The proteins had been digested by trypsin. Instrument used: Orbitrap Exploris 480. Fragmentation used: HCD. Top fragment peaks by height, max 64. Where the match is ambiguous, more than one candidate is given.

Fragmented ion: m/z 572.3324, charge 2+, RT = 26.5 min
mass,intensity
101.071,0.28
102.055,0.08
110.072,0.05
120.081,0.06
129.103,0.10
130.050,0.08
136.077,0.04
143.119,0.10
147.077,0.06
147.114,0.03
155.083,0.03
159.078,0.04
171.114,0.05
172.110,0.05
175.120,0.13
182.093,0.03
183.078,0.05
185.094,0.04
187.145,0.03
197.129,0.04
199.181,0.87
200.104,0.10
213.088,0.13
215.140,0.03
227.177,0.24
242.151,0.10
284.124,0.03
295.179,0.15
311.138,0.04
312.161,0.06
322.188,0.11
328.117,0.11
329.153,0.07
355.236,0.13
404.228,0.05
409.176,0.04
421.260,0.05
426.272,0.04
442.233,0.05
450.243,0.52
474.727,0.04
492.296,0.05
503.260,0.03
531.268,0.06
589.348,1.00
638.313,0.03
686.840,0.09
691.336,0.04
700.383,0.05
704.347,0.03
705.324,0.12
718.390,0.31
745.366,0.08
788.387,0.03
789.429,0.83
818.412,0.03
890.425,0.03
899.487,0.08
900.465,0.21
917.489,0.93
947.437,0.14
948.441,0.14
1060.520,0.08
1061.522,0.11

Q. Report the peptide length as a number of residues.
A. Its length is 10 residues.

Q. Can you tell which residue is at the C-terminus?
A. Residue: arginine (R).

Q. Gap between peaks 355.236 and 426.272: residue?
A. Peak-to-peak difference 71.036; matches alanine (A), residue mass 71.037.

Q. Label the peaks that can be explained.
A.
ion	m/z
y5	589.35
y8	917.49
a2	199.18
y7	789.43
y8-H2O++	450.24
y6	718.39
Imm-Q	101.07
b2	227.18
y8-NH3	900.47
y5++	295.18
y1	175.12
b3	355.24
y2	322.19
int. QA	200.10
int. AV-CO	143.12
int. IQ	242.15
Imm-E	102.06
Imm-F	120.08
y4	492.30
y3	421.26
y6-H2O	700.38
y3-NH3	404.23
int. IQAE	442.23
int. QA-CO	172.11
int. AV	171.11
b4	426.27

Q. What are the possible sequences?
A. {"LIQAEPAVFR": "secure, 99%"}

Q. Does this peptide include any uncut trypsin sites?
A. No site was missed.

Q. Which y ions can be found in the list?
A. y1, y2, y3, y4, y5, y6, y7 and y8.

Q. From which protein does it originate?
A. 4-hydroxy-tetrahydrodipicolinate reductase (dapB, A0A4P6HK22, Solidesulfovibrio carbinolicus), residues 22 to 31.

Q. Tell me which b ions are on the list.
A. b2, b3 and b4.